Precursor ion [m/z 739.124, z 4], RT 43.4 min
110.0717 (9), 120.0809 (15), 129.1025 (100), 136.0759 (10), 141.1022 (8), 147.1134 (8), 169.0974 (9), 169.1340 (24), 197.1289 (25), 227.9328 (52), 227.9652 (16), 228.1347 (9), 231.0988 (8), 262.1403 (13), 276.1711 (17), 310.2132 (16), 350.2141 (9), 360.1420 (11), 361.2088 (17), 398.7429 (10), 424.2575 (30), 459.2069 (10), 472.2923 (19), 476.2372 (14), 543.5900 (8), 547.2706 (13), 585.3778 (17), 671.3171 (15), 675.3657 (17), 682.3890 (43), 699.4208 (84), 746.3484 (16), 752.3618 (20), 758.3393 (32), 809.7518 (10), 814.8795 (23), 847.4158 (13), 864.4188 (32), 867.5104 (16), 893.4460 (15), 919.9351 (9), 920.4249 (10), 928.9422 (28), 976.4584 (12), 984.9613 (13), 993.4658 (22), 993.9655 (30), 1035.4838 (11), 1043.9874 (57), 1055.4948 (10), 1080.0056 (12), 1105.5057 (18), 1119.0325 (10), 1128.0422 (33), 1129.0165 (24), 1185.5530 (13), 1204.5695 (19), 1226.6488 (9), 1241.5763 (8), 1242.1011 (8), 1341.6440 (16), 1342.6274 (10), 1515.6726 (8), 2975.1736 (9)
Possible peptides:
* KFPVLNPATEEVIC[Propionamide]HVEEGDKADVDK, highly likely
Formula: C129H205N33O44S; Matched intensity: 84%; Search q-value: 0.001; Observed mass: 2952.467 Da; Stretches of unproven order: K1-F2, P3-V4, G19-D20
Peaks accounted for:
| m/z | ion |
|---|---|
| 110.07 | immonium H |
| 120.08 | immonium F |
| 129.10 | y(1)-H2O |
| 141.10 | internal PA-CO |
| 147.11 | y(1) |
| 169.10 | internal PA |
| 169.13 | internal PV-CO |
| 197.13 | internal PV |
| 228.13 | b(4)-NH3++ |
| 231.10 | internal TE |
| 262.14 | y(2) |
| 276.17 | b(2) |
| 310.21 | internal PVL |
| 350.21 | b(6)++ |
| 360.14 | internal TEE |
| 361.21 | y(3) |
| 398.74 | b(7)++ |
| 424.26 | internal PVLN |
| 459.21 | y(4)-NH3 |
| 472.29 | b(4) |
| 476.24 | y(4) |
| 543.59 | y(14)+++ |
| 547.27 | y(5) |
| 585.38 | b(5) |
| 671.32 | y(12)++ |
| 675.37 | y(6) |
| 682.39 | b(6)-NH3 |
| 699.42 | b(6) |
| 752.36 | y(20)+++ |
| 758.34 | y(13)++ |
| 814.88 | y(14)++ |
| 847.42 | y(8) |
| 864.42 | y(15)++ |
| 867.51 | b(8) |
| 893.45 | y(24)+++ |
| 919.94 | y(16)-H2O++ |
| 920.42 | y(16)-NH3++ |
| 928.94 | y(16)++ |
| 976.46 | y(9) |
| 984.96 | y(17)-NH3++ |
| 993.47 | y(17)++ |
| 993.97 | y(17)++ isotope |
| 1035.48 | y(18)-NH3++ |
| 1043.99 | y(18)++ |
| 1105.51 | y(10) |
| 1119.03 | y(20)-H2O++ |
| 1128.04 | y(20)++ |
| 1204.57 | y(11) |
| 1226.65 | b(11) |
| 1241.58 | y(22)++ |
| 1341.64 | y(12) |
| 1515.67 | y(13) |

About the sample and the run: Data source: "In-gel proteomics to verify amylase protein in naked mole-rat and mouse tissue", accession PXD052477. The study covers Mus musculus and Heterocephalus glaber. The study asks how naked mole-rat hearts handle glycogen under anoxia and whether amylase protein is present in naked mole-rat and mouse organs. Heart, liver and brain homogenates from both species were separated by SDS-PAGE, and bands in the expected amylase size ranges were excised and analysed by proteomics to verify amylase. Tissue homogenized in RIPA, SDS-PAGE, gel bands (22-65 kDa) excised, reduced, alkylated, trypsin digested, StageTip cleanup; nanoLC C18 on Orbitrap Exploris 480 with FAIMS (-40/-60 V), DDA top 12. Sample details: extract: in-gel tryptic digest. Digestion was done with trypsin. Setup: Orbitrap Exploris 480, HCD.